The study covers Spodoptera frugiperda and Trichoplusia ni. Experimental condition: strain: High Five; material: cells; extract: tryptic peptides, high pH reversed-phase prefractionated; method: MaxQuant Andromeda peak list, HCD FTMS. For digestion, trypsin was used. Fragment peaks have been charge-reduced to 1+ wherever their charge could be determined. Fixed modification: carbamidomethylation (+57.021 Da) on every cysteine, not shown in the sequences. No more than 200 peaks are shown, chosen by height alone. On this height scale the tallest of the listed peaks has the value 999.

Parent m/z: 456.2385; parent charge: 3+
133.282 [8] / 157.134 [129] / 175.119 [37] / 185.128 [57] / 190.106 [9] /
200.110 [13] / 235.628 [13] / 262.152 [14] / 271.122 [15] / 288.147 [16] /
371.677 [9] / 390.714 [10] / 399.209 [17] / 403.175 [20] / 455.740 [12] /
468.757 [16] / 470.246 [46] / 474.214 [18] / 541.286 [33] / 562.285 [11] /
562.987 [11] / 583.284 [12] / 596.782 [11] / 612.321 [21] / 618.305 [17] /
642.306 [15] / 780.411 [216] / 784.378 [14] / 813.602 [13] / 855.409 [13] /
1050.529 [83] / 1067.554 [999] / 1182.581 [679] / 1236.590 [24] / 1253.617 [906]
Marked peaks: 175.12 (y(1)) | 262.15 (y(2)) | 399.21 (y(3)) | 200.11 (y(3)++) | 470.25 (y(4)) | 235.63 (y(4)++) | 541.29 (y(5)) | 612.32 (y(6)) | 780.41 (y(8)) | 390.71 (y(8)++) | 468.76 (y(9)++) | 1067.55 (y(10)) | 1182.58 (y(11)) | 1253.62 (y(12)) | 185.13 (b(2)) | 1050.53 (y(10)-NH3) | 583.28 (y(11)-NH3++) | 1236.59 (y(12)-NH3) | 618.31 (y(12)-H2O++) | 157.13 (a(2)) | 288.15 (internal MR) | 403.18 (internal DMR) | 474.21 (internal ADMR)
Assignment: LADMRPAAAAHSR
Match confidence: 99%
Formula: C56H95N21O17S | Intensity explained: 96% | Bonds covered: 11 of 12 | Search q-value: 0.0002 | Protein match: Condensin complex subunit 2 (LOC113498139, A0A7E5VZX5) | Position in protein: 392-404 | Order taken from the database: P6-A7